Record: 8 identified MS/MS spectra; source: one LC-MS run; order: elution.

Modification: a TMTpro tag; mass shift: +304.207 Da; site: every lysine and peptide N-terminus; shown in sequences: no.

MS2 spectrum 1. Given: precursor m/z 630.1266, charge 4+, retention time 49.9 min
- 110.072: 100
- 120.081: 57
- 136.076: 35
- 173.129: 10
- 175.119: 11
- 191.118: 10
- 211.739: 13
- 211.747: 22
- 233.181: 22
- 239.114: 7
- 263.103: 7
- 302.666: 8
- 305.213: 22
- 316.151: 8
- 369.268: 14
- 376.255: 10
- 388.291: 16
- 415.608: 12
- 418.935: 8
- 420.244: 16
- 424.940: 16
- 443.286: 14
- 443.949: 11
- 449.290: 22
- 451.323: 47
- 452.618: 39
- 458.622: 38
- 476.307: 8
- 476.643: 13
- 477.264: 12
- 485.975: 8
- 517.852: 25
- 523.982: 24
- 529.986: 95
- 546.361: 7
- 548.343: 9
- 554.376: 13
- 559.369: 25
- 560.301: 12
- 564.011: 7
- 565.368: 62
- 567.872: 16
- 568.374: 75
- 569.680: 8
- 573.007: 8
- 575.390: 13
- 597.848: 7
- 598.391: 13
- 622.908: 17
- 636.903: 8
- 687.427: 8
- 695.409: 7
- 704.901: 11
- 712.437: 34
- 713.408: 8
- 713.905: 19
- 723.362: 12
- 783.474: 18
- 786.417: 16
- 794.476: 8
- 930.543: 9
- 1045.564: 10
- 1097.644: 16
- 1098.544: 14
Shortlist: {"KPISTHTVDFAFNK": "very high"}
Mass error: +7.9 ppm; Share of listed intensity explained: 54%; Observed mass: 2516.477 Da
Explained peaks: H immonium (110.072) | b(9)+++ (529.986) | b(5)++ (568.374) | y(2) (565.368) | F immonium (120.081) | y(1) (451.323) | b(7)+++ (458.622) | y(3) (712.437) | b(4)++ (517.852) | b(5)-H2O++ (559.369) | y(4) (783.474) | b(6)+++ (424.940) | b(1)++ (369.268) | y(6) (1045.564) | y(5) (930.543) | y(2)-NH3 (548.343) | b(6)++ (636.903) | b(9)++ (794.476) | int. TVD (316.151) | b(7)++ (687.427) | int. DF (263.103) | int. TH (239.114) | y(3)-NH3 (695.409)

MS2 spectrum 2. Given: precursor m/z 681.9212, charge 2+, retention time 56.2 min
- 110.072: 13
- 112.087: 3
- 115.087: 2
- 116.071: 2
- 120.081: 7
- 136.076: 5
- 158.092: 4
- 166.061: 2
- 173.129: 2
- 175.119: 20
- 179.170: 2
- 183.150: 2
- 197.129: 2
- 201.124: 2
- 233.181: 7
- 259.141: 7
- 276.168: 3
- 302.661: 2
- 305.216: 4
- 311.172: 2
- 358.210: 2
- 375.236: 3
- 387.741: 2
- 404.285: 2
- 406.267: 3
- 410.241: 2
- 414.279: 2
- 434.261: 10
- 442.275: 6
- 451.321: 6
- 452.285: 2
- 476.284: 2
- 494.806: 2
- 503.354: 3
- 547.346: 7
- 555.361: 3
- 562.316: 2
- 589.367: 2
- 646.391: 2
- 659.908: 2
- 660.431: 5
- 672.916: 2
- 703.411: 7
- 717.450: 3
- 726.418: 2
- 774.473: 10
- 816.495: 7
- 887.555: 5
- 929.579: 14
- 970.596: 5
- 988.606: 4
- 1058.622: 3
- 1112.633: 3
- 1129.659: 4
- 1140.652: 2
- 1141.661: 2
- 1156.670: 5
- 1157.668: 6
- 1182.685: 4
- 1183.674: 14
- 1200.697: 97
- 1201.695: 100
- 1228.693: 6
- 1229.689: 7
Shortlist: {"EILGGLTVTR": "very high"}
Mass error: +5.5 ppm; Share of listed intensity explained: 28%; Observed mass: 1361.828 Da
Explained peaks: y(1) (175.119) | y(9) (929.579) | b(1) (434.261) | b(5) (774.473) | y(7) (703.411) | y(8) (816.495) | y(2)-NH3 (259.141) | b(2) (547.346) | b(6) (887.555) | b(3) (660.431) | b(7)-H2O (970.596) | b(7) (988.606) | tag ion (305.216) | y(1)-NH3 (158.092) | b(4) (717.450) | R-NH3 immonium (112.087) | y(2) (276.168) | a(1) (406.267) | y(3) (375.236) | y(3)-NH3 (358.210) | y(6) (646.391) | y(4) (476.284) | y(5) (589.367) | parent-H2O++ (672.916)

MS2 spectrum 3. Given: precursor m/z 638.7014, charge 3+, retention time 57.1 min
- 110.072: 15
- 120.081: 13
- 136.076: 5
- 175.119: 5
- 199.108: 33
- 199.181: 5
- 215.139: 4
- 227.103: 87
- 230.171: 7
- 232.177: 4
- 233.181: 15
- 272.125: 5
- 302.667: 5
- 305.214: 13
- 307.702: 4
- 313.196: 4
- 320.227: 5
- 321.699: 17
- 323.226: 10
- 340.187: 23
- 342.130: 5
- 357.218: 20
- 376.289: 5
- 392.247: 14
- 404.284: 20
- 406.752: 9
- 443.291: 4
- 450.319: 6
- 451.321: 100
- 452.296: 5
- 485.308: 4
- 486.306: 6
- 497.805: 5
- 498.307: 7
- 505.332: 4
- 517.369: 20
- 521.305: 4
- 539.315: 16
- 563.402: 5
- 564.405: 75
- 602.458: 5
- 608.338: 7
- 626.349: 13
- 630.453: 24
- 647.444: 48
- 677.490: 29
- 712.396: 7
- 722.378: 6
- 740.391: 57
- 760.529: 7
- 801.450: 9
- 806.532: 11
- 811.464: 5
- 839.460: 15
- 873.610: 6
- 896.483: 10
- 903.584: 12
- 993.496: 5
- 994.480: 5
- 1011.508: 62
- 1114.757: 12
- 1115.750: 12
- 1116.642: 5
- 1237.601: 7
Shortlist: {"SFSNVGDPEIIK": "very high"}
Mass error: +3.6 ppm; Share of listed intensity explained: 65%; Observed mass: 1913.082 Da
Explained peaks: y(1) (451.321) | int. PE (227.103) | y(2) (564.405) | b(7) (1011.508) | b(4) (740.391) | int. PE-CO (199.108) | y(3) (677.490) | int. PEI (340.187) | b(2) (539.315) | b(5) (839.460) | b(1) (392.247) | tag ion (305.214) | b(3) (626.349) | F immonium (120.081) | y(5) (903.584) | y(4) (806.532) | b(6) (896.483) | a(4) (712.396) | b(3)-H2O (608.338) | b(9) (1237.601) | b(4)-H2O (722.378) | b(7)-NH3 (994.480) | a(5) (811.464) | int. DPE (342.130) | int. VGD (272.125) | y(5)++ (452.296) | b(7)-H2O (993.496) | y(5)-H2O++ (443.291) | b(2)-H2O (521.305)

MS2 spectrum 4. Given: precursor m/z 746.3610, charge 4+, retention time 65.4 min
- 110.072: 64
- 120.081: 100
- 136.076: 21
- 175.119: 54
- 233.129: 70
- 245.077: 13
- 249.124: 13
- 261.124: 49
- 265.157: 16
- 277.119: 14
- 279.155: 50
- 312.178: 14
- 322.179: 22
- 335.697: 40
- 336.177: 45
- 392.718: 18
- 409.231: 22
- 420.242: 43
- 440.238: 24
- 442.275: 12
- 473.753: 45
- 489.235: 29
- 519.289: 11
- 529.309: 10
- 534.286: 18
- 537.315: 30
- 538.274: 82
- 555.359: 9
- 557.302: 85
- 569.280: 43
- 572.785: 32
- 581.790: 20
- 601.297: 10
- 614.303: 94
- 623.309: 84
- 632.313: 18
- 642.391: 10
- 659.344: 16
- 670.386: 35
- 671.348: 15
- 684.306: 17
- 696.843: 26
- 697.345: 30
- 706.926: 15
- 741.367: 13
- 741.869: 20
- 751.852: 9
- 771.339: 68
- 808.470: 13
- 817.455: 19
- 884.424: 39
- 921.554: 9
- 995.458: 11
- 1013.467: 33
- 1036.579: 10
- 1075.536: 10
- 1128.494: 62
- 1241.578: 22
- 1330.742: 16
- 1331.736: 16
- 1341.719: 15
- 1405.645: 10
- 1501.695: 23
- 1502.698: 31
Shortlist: {"DHLFEESTFAPYIDELSDEQHR": "very high"}
Mass error: +4.9 ppm; Share of listed intensity explained: 78%; Observed mass: 2981.415 Da
Explained peaks: F immonium (120.081) | b(2) (557.302) | b(8)-H2O++ (623.309) | b(6)++ (538.274) | int. PY-CO (233.129) | y(6) (771.339) | H immonium (110.072) | y(9) (1128.494) | y(1) (175.119) | b(2)++ (279.155) | int. PY (261.124) | b(5)++ (473.753) | y(4) (569.280) | b(1) (420.242) | b(3)++ (335.697) | y(7) (884.424) | b(3) (670.386) | y(8) (1013.467) | b(7)-H2O++ (572.785) | y(12) isotope (1502.698) | b(9)-H2O++ isotope (697.345) | int. PYID (489.235) | b(9)-H2O++ (696.843) | y(3) (440.238) | y(12) (1501.695) | b(4)++ (409.231) | y(10) (1241.578) | Y immonium (136.076) | b(10)++ isotope (741.869) | b(7)++ (581.790) | b(4) (817.455) | b(8)++ (632.313) | y(5) (684.306) | y(2) (312.178) | int. FE (277.119) | b(10)++ (741.367) | int. TF (249.124) | int. DE (245.077) | y(8)-H2O (995.458) | b(6) (1075.536) | a(3) (642.391) | a(2) (529.309)

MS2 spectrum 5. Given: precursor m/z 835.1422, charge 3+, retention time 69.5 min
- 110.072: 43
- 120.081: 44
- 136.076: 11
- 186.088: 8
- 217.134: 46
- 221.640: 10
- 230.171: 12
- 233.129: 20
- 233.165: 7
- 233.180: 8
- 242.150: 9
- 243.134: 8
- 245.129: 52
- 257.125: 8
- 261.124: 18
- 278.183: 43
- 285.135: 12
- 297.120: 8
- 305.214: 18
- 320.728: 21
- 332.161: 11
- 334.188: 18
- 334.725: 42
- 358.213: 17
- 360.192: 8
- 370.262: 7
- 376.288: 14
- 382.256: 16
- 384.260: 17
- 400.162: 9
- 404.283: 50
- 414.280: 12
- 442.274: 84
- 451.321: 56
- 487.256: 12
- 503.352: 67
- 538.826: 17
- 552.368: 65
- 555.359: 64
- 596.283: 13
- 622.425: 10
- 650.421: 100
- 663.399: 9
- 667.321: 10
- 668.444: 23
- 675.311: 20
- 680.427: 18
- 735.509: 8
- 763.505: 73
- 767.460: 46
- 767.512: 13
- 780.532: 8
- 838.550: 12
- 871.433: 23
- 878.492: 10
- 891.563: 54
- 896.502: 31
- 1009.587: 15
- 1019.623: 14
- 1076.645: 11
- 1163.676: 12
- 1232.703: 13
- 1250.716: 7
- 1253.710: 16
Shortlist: {"VVFLQQGSSPFLESQTK": "very high"}
Mass error: +2.7 ppm; Share of listed intensity explained: 60%; Observed mass: 2502.405 Da
Explained peaks: b(3) (650.421) | b(4) (763.505) | b(2) (503.352) | y(2) (552.368) | y(1) (451.321) | b(5) (891.563) | int. PF (245.129) | b(1) (404.283) | int. PF-CO (217.134) | y(4) (767.460) | F immonium (120.081) | y(5) (896.502) | y(3) (680.427) | tag ion (305.214) | int. PFL (358.213) | y(8) (1253.710) | y(6) (1009.587) | a(1) (376.288) | b(6) (1019.623) | b(9)-H2O (1232.703) | int. PFLE (487.256) | b(8) (1163.676) | int. SPF (332.161) | b(7) (1076.645) | y(5)-H2O (878.492) | a(3) (622.425) | int. LQ (242.150) | y(3)-NH3 (663.399) | int. QG (186.088) | int. QQ (257.125) | a(4) (735.509) | int. LE (243.134) | b(9) (1250.716)

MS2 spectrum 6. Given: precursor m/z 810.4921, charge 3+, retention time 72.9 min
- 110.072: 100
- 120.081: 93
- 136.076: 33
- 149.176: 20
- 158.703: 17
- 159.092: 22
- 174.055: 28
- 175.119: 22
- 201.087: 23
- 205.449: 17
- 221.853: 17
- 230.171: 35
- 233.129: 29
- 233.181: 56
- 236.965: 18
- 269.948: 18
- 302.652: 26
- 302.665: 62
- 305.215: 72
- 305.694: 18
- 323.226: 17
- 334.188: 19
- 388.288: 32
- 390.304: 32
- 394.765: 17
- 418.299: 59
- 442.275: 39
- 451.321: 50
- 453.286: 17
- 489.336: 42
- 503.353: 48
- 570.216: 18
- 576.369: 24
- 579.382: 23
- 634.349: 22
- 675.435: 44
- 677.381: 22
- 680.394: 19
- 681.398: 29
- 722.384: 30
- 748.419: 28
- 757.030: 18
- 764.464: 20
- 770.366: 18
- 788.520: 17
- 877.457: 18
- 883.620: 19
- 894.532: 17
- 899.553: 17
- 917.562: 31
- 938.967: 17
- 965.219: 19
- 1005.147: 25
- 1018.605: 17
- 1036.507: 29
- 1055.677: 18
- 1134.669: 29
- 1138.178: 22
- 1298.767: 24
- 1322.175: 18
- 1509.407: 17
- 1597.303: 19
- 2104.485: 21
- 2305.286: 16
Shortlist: {"IASVIETLGWGDKK": "very high"}
Mass error: +1.4 ppm; Share of listed intensity explained: 27%; Observed mass: 2428.454 Da
Explained peaks: tag ion (305.215) | b(1) (418.299) | y(1) (451.321) | b(4) (675.435) | b(2) (489.336) | a(1) (390.304) | b(6) (917.562) | b(3) (576.369) | y(6) (1298.767) | W immonium (159.092) | y(2) (883.620) | y(4) (1055.677) | b(5) (788.520) | b(7) (1018.605) | b(6)-H2O (899.553)

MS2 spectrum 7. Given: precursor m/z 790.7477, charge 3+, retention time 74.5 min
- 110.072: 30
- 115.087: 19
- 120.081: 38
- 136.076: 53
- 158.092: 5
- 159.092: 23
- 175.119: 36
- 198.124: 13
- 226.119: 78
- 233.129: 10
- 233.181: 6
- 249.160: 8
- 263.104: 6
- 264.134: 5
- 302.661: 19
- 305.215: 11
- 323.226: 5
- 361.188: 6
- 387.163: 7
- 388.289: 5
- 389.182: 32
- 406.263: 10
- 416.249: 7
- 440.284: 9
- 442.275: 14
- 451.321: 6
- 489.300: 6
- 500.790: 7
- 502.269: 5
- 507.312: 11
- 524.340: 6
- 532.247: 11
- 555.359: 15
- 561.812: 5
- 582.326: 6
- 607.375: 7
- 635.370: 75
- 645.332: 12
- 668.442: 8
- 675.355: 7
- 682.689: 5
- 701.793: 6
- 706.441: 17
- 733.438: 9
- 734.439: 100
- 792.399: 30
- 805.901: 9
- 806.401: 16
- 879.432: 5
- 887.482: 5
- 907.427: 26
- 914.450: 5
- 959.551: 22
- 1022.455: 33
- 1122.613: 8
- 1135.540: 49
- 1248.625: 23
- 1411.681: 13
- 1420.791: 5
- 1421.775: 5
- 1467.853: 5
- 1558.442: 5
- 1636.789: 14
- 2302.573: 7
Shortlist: {"TTQVPQYILDDFIQNDR": "very high"}
Mass error: +1.0 ppm; Share of listed intensity explained: 70%; Observed mass: 2369.221 Da
Explained peaks: b(4) (734.439) | int. PQ (226.119) | b(3) (635.370) | Y immonium (136.076) | y(9) (1135.540) | F immonium (120.081) | y(1) (175.119) | y(8) (1022.455) | int. PQY (389.182) | y(6) (792.399) | y(7) (907.427) | y(10) (1248.625) | b(6) (959.551) | a(4) (706.441) | y(13) (1636.789) | int. PQ-CO (198.124) | y(11) (1411.681) | y(5) (645.332) | y(4) (532.247) | b(2) (507.312) | tag ion (305.215) | b(1) (406.263) | b(7) (1122.613) | y(3)-NH3 (387.163) | a(3) (607.375) | int. DF (263.104) | b(2)-H2O (489.300) | int. PQYI (502.269) | y(1)-NH3 (158.092)

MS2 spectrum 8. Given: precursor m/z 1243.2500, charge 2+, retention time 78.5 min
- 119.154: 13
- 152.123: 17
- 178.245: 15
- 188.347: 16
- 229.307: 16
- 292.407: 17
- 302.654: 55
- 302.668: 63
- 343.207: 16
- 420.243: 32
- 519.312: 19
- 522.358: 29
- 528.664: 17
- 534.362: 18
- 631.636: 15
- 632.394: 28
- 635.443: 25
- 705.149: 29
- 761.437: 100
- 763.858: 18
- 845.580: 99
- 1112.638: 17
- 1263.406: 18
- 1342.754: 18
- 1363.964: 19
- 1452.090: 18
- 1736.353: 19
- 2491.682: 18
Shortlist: {"DVLEPTQALAAGAVPILAK": "high"}
Mass error: +1.7 ppm; Share of listed intensity explained: 45%; Observed mass: 2484.485 Da
Explained peaks: b(4) (761.437) | y(5) (845.580) | b(1) (420.243) | y(2) (522.358) | b(3) (632.394) | y(3) (635.443) | b(2) (519.312) | b(10) (1342.754)

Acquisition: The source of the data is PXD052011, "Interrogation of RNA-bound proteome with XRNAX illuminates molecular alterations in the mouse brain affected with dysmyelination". Taxonomy: Mus musculus. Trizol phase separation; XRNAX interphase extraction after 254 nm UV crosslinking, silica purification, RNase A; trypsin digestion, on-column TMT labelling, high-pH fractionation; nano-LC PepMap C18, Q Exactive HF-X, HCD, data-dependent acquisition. Experimental condition: material: whole brain. Protease: trypsin. Precursors were fragmented using HCD; instrument: Q Exactive HF-X.